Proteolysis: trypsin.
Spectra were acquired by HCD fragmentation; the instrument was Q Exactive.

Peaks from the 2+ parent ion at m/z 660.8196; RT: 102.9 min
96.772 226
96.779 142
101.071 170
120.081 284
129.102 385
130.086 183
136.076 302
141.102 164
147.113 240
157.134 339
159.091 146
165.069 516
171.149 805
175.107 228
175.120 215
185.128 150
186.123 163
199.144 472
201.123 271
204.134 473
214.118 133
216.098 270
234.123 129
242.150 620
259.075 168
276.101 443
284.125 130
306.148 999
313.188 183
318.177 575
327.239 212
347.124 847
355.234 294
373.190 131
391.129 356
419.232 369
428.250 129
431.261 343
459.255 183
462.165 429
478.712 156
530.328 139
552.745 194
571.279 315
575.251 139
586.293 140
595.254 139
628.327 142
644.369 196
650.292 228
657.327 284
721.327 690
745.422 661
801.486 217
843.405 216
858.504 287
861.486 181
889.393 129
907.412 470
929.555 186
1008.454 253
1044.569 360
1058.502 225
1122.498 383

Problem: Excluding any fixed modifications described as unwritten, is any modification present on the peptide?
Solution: Yes. Modification list: oxidation on M8.

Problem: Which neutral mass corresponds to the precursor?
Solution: 1319.625 Da, from (m/z − 1.00728) × 2.

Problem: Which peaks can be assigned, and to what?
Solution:
159.091: imm(W)
171.149: a2
175.120: y1
199.144: b2
313.188: b3
552.745: y9-H2O++
586.293: y5-CH4SO
650.292: y5
657.327: y6-CH4SO
721.327: y6
843.405: y7-CH4SO
889.393: y7-H2O
907.412: y7
1008.454: y8
1058.502: y9-CH4SO
1122.498: y9

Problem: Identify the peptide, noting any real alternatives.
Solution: VVNTWADM(ox)VNR
Confidence: 99%